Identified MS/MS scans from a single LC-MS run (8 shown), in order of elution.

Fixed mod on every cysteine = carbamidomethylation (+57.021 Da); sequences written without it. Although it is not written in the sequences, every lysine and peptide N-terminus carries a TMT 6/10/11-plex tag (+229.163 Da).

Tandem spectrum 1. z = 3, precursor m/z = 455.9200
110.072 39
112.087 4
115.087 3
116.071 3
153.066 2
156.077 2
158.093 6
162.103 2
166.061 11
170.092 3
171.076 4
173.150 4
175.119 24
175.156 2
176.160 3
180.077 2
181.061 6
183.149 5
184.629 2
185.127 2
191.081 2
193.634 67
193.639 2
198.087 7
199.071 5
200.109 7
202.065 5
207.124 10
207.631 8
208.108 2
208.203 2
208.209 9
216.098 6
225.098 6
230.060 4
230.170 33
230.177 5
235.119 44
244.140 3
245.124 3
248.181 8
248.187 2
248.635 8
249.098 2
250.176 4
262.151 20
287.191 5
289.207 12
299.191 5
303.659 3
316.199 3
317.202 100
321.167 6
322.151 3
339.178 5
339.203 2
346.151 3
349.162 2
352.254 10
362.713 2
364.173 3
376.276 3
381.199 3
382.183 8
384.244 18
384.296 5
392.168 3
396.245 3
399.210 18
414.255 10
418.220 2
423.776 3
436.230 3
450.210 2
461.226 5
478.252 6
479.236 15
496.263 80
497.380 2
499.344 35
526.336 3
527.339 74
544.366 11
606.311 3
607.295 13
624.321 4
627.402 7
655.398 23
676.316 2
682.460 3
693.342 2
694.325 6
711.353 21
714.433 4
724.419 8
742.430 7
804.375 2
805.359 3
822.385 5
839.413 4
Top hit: SPLQSQPHSR
Assignment confidence: near certain
Modified residues: only the fixed ones | Chemical formula: C55[13C]4H97N18[15N]O18 | Share of listed intensity explained: 70% | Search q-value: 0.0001
Fragment annotation: y1 (175.119); y2 (262.151); y3 (399.210); y3²⁺ (200.109); y4 (496.263); y4²⁺ (248.635); y5 (624.321); y6 (711.353); y7 (839.413); b1 (317.202); b2 (414.255); b3 (527.339); b4 (655.398); b5 (742.430); y1-NH3 (158.093); y2-H2O (244.140); y2-NH3 (245.124); y3-H2O (381.199); y3-NH3 (382.183); y4-H2O (478.252); y4-NH3 (479.236); y5-H2O (606.311); y5-NH3 (607.295); y5-H2O²⁺ (303.659); y6-H2O (693.342); y6-NH3 (694.325); y7-NH3 (822.385); b2-H2O (396.245); b5-H2O (724.419); a1 (289.207); a3 (499.344); a4 (627.402); a5 (714.433); int QS-H2O (198.087); int PH-CO (207.124); int QS (216.098); int HS (225.098); int PH (235.119); int PHS (322.151); int PLQ (339.203); int SQPH (450.210); imm. H (110.072); imm. R-NH3 (112.087); tag ion (230.170)

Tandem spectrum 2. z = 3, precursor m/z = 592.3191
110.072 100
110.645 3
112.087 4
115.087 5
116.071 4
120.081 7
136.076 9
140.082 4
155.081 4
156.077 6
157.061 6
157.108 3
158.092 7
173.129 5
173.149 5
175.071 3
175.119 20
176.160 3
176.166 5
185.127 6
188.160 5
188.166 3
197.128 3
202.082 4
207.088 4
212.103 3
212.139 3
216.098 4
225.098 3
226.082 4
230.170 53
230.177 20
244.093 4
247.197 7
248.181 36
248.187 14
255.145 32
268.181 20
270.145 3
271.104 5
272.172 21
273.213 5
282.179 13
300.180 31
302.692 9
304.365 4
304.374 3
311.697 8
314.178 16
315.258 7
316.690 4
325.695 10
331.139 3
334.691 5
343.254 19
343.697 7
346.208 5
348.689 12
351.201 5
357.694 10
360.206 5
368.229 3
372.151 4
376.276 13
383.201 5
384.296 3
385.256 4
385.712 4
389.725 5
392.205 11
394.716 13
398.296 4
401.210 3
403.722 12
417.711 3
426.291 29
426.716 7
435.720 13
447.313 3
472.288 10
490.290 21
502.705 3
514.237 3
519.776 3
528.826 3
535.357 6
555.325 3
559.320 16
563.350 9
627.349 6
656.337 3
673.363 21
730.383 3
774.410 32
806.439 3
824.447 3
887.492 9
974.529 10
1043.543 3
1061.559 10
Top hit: LM[Oxidation]HSSSLTNSSIPR
Assignment confidence: near certain
Modified residues: oxidation on M2 | Chemical formula: C71[13C]4H128N21[15N]O25S | Share of listed intensity explained: 57% | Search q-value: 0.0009
Fragment annotation: y1 (175.119); y2 (272.172); y3 (385.256); y4 (472.288); y5 (559.320); y6 (673.363); y7 (774.410); y8 (887.492); y9 (974.529); y10 (1061.559); b1 (343.254); b2 (490.290); b3 (627.349); b3²⁺ (314.178); b4²⁺ (357.694); b5²⁺ (401.210); y1-H2O (157.108); y1-NH3 (158.092); y2-NH3 (255.145); y3-NH3 (368.229); y6-NH3 (656.337); y10-H2O (1043.543); b2-CH4SO (426.291); b3-CH4SO (563.350); b4-H2O²⁺ (348.689); b5-H2O²⁺ (392.205); b6-CH4SO (824.447); b6-H2O²⁺ (435.720); a1 (315.258); int SS-H2O (157.061); int SS (175.071); int NS (202.082); int HS-H2O (207.088); int TN (216.098); int HS (225.098); imm. H (110.072); imm. R-NH3 (112.087); tag ion (230.170)

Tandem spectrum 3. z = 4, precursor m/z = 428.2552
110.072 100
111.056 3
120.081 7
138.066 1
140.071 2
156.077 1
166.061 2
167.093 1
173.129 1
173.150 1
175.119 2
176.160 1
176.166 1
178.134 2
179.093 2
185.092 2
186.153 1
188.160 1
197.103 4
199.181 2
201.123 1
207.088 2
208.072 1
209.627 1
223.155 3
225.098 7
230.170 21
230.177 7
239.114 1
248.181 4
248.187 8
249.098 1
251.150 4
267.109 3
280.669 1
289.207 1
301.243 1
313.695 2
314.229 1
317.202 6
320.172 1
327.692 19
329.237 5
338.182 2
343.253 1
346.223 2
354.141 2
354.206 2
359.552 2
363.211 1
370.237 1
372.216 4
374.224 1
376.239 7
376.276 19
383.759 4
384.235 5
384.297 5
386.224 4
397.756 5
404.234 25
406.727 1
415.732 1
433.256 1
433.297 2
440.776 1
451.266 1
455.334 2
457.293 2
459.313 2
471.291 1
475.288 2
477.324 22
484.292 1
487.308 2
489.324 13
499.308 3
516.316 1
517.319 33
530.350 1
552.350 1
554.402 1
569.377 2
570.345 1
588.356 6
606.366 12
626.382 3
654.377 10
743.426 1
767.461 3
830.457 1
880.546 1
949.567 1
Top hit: SSLHLLSHETK
Assignment confidence: near certain
Modified residues: only the fixed ones | Chemical formula: C70[13C]8H130N18[15N]2O22 | Share of listed intensity explained: 77% | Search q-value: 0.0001
Fragment annotation: y1 (376.276); y2 (477.324); y3 (606.366); y4 (743.426); y4²⁺ (372.216); y5 (830.457); y5²⁺ (415.732); b1 (317.202); b2 (404.234); b3 (517.319); b4 (654.377); b4²⁺ (327.692); b5 (767.461); b5²⁺ (384.235); b6 (880.546); b6²⁺ (440.776); b7²⁺ (484.292); y2-H2O (459.313); y3-H2O (588.356); y4-H2O²⁺ (363.211); y5-H2O²⁺ (406.727); b2-H2O (386.224); b3-H2O (499.308); b7-H2O (949.567); b7-H2O²⁺ (475.288); a1 (289.207); a2 (376.239); a3 (489.324); a4 (626.382); int SL-CO (173.129); int SH-CO (197.103); int SL (201.123); int SH-H2O (207.088); int LH-CO (223.155); int SH (225.098); int HE-CO (239.114); int HE-H2O (249.098); int LH (251.150); int HE (267.109); int SLH-H2O (320.172); int SLH (338.182); int SHE (354.141); int SLHL (451.266); imm. H (110.072); tag ion (230.170)

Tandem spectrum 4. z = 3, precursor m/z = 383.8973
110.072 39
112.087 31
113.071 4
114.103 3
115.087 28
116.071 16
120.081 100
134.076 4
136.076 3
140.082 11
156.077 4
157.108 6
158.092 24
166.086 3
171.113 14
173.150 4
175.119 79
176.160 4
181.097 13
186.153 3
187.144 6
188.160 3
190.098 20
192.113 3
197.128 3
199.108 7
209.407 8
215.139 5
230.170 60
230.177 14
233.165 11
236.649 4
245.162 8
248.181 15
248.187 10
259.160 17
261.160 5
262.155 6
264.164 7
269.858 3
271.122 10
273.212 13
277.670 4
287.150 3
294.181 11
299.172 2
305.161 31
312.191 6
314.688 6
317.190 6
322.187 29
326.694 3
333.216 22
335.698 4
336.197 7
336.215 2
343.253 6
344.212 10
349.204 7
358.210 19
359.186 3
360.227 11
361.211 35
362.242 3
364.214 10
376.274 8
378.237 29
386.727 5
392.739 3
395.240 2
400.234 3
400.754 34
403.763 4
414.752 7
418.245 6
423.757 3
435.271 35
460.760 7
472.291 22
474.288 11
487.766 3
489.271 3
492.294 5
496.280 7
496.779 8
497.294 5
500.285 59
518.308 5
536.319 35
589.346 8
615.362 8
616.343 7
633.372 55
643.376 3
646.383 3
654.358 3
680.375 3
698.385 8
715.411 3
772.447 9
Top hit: MRPTLFR
Assignment confidence: near certain
Modified residues: only the fixed ones | Chemical formula: C49[13C]4H89N14[15N]O11S | Share of listed intensity explained: 62% | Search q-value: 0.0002
Fragment annotation: y1 (175.119); y2 (322.187); y3 (435.271); y4 (536.319); y5 (633.372); y5²⁺ (317.190); y6²⁺ (395.240); b1 (361.211); b2²⁺ (259.160); b4 (715.411); b4²⁺ (358.210); b5²⁺ (414.752); y1-H2O (157.108); y1-NH3 (158.092); y2-NH3 (305.161); y3-NH3 (418.245); y4-H2O (518.308); y5-H2O (615.362); y5-NH3 (616.343); y6-NH3 (772.447); y6-NH3²⁺ (386.727); b2-NH3 (500.285); b3-NH3²⁺ (299.172); b4-NH3 (698.385); b4-H2O²⁺ (349.204); a1 (333.216); int PT-CO (171.113); int PT-H2O (181.097); int TL-CO (187.144); int TL-H2O (197.128); int PT (199.108); int TL (215.139); int LF-CO (233.165); int LF (261.160); int PTL-H2O (294.181); int PTL (312.191); imm. R-NH3 (112.087); imm. F (120.081); tag ion (230.170)

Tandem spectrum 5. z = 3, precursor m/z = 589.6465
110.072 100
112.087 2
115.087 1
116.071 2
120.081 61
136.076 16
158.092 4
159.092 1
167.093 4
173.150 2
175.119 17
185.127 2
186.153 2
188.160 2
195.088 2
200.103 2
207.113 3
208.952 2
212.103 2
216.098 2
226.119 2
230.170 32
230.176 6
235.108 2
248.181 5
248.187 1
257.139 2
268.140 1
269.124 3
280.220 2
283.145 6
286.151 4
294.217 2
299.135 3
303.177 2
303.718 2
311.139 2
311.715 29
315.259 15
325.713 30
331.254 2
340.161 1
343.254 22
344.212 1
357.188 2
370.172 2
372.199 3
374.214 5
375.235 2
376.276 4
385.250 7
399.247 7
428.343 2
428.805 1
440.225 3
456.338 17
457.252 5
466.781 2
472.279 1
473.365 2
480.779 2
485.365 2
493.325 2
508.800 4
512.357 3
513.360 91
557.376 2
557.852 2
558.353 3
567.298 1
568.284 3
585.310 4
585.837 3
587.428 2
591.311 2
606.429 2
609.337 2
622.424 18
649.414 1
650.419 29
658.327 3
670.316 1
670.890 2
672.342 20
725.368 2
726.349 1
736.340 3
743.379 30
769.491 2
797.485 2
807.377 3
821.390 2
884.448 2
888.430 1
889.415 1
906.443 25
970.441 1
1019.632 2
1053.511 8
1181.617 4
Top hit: IIGHFYASQM[Oxidation]AQR
Assignment confidence: near certain
Modified residues: oxidation on M10 | Chemical formula: C76[13C]4H124N21[15N]O21S | Share of listed intensity explained: 79% | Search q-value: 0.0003
Fragment annotation: y1 (175.119); y2 (303.177); y3 (374.214); y6 (736.340); y7 (807.377); y8 (970.441); b1 (343.254); b2 (456.338); b3 (513.360); b4 (650.419); b4²⁺ (325.713); b5 (797.485); b5²⁺ (399.247); b6²⁺ (480.779); y1-NH3 (158.092); y2-NH3 (286.151); y3-NH3 (357.188); y4-CH4SO (457.252); y5-CH4SO (585.310); y6-CH4SO (672.342); y7-CH4SO (743.379); y8-CH4SO (906.443); y9-CH4SO (1053.511); a1 (315.259); a2 (428.343); a3 (485.365); a4 (622.424); a5 (769.491); int GH-CO (167.093); int GH (195.088); int AQ (200.103); int YA-CO (207.113); int SQ (216.098); int YA (235.108); int FY-CO (283.145); int FY (311.139); imm. H (110.072); imm. R-NH3 (112.087); imm. F (120.081); imm. Y (136.076); tag ion (230.170)

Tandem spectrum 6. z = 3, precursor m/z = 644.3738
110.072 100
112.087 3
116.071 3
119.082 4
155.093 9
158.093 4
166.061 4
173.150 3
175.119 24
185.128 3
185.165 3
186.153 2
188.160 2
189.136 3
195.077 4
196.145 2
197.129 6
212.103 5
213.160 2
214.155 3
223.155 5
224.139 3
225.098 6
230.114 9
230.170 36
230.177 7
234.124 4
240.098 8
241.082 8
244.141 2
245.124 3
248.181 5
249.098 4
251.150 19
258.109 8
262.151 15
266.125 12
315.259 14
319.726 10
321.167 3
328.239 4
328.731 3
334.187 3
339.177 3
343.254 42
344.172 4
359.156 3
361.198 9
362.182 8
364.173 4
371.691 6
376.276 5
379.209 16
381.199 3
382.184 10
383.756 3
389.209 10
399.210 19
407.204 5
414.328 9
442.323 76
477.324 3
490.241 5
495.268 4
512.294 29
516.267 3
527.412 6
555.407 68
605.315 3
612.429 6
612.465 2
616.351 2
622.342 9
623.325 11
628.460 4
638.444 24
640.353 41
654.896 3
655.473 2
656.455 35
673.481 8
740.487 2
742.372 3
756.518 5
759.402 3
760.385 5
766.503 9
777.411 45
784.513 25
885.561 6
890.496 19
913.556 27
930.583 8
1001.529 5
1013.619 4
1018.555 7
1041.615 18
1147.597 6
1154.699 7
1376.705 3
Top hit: LVLTQEQLHQLHSR
Assignment confidence: near certain
Modified residues: only the fixed ones | Chemical formula: C82[13C]4H144N25[15N]O24 | Share of listed intensity explained: 82% | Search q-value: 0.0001
Fragment annotation: y1 (175.119); y2 (262.151); y3 (399.210); y4 (512.294); y5 (640.353); y6 (777.411); y6²⁺ (389.209); y7 (890.496); y8 (1018.555); y9 (1147.597); y11 (1376.705); b1 (343.254); b2 (442.323); b3 (555.407); b4 (656.455); b5 (784.513); b6 (913.556); b7 (1041.615); b8 (1154.699); y1-NH3 (158.093); y2-H2O (244.141); y2-NH3 (245.124); y3-H2O (381.199); y3-NH3 (382.184); y4-NH3 (495.268); y5-H2O (622.342); y5-NH3 (623.325); y6-H2O (759.402); y6-NH3 (760.385); y8-NH3 (1001.529); b4-H2O (638.444); b5-H2O (766.503); a1 (315.259); a2 (414.328); a3 (527.412); a4 (628.460); a5 (756.518); a6 (885.561); a7 (1013.619); int VL-CO (185.165); int TQ-H2O (212.103); int VL (213.160); int LH-CO (223.155); int HS (225.098); int TQ (230.114); int QE-H2O (240.098); int LH (251.150); int QE (258.109); int HQ (266.125); int TQE (359.156); int QLH (379.209); int HQLH (516.267); imm. H (110.072); imm. R-NH3 (112.087); tag ion (230.170)

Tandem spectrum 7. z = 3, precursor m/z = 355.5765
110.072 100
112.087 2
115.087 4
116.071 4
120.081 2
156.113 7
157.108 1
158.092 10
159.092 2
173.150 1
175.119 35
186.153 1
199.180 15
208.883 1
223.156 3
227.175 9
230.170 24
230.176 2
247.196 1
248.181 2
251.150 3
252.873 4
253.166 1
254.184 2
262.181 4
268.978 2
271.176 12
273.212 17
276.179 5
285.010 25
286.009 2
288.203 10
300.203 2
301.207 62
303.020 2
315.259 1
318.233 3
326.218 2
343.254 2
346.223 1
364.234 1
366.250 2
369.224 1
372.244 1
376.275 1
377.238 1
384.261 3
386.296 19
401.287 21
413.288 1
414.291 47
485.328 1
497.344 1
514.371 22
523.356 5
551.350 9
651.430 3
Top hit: AIHLLLR
Assignment confidence: near certain
Modified residues: only the fixed ones | Chemical formula: C47[13C]4H90N13[15N]O10 | Share of listed intensity explained: 84% | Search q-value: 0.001
Fragment annotation: y1 (175.119); y2 (288.203); y3 (401.287); y4 (514.371); y5 (651.430); y5²⁺ (326.218); b1 (301.207); b2 (414.291); b3 (551.350); b3²⁺ (276.179); y1-H2O (157.108); y1-NH3 (158.092); y2-NH3 (271.176); y3-NH3 (384.261); y4-NH3 (497.344); a1 (273.212); a2 (386.296); a3 (523.356); int LL-CO (199.180); int IH-CO (223.156); int LL (227.175); int IH (251.150); int IHL (364.234); imm. H (110.072); imm. R-NH3 (112.087); tag ion (230.170)

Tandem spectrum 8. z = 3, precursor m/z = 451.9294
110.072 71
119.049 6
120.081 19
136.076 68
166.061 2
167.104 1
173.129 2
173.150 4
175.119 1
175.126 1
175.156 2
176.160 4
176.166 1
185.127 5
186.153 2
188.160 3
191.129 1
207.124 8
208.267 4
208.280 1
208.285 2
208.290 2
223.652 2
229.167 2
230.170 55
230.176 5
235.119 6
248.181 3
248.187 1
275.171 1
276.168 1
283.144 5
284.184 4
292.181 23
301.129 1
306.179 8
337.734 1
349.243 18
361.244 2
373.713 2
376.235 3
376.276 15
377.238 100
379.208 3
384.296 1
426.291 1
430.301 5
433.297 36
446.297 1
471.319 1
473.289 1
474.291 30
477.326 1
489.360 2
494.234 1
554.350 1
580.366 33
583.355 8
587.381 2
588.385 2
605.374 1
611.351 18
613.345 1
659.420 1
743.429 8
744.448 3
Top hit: FPHYFGK
Assignment confidence: near certain
Modified residues: only the fixed ones | Chemical formula: C62[13C]8H98N12[15N]2O13 | Share of listed intensity explained: 79% | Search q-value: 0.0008
Fragment annotation: y1 (376.276); y2 (433.297); y3 (580.366); y4 (743.429); b1 (377.238); b2 (474.291); b3 (611.351); b3²⁺ (306.179); a1 (349.243); a2 (446.297); a3 (583.355); int PH-CO (207.124); int PH (235.119); int HY (301.129); imm. H (110.072); imm. F (120.081); imm. Y (136.076); tag ion (230.170)

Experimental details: Biological source: Homo sapiens. Sample details: run type: fraction series; material: cells; fraction: 8. Digestion: trypsin. Spectra were acquired by HCD fragmentation; the instrument was Q Exactive HF.